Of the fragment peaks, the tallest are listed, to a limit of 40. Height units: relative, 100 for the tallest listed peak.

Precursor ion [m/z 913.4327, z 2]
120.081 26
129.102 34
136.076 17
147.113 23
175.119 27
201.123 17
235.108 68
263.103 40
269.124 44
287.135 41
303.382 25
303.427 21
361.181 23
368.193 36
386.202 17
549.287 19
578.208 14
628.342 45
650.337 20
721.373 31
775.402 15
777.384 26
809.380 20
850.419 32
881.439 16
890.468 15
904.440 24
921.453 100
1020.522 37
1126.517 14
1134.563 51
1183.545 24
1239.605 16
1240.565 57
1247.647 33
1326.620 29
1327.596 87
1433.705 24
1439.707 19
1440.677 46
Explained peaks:
1327.596: y(13)+
1240.565: y(12)+
1440.677: y(14)+
269.124: b(3)-H2O+
287.135: b(3)+
368.193: b(4)-H2O+
175.119: y(1)+
1183.545: y(11)+
904.440: precursor-H2O++
386.202: b(4)+
136.076: immonium Y
1126.517: y(10)+
Peptide matches: {"ANTVLSGGSTMYPGISDR": "high, 90%"}
Mods: none | Explained intensity: 34% | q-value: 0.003 | Observed mass: 1824.851 Da | Order not fixed by the main ion series: A1-T3, S9-D17

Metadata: The protein sample was treated with trypsin for digestion. MS2 fragmentation method: HCD.